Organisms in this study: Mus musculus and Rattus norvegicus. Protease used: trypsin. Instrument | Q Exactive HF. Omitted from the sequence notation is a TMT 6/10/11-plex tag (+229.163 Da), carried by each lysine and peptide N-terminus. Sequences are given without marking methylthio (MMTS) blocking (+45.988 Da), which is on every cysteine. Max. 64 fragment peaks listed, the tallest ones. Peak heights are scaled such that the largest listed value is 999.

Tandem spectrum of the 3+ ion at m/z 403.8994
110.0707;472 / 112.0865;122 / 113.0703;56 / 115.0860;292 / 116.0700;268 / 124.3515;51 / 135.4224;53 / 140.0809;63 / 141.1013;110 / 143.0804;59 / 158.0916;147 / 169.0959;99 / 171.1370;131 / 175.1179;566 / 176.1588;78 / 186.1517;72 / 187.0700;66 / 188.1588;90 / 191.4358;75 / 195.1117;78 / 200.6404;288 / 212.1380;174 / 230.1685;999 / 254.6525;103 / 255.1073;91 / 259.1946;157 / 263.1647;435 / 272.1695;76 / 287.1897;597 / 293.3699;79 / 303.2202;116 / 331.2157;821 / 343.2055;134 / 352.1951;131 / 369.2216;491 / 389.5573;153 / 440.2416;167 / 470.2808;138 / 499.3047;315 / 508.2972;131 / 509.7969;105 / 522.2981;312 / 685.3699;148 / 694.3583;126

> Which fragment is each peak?
| m/z | ion |
|---|---|
| 112.0865 | immonium R-NH3 |
| 115.0860 | int. AA-CO |
| 141.1013 | int. PA-CO |
| 143.0804 | int. AA |
| 158.0916 | y1-NH3 |
| 169.0959 | int. PA |
| 175.1179 | y1 |
| 187.0700 | int. AD |
| 195.1117 | int. PP |
| 230.1685 | whole tag |
| 254.6525 | y4-NH3++ |
| 263.1647 | y4++ |
| 272.1695 | y2 |
| 303.2202 | a1 |
| 331.2157 | b1 |
| 352.1951 | y3-NH3 |
| 369.2216 | y3 |
| 440.2416 | y8++ |
| 499.3047 | b3 |
| 508.2972 | y4-NH3 |
| 685.3699 | b5 |
| 694.3583 | y6-NH3 |

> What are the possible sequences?
TPAADRPPR
ID confidence: 0.99
Other candidates: n/a

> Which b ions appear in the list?
b1, b3 and b5.

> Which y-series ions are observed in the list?
y1, y2, y3, y4 and y8.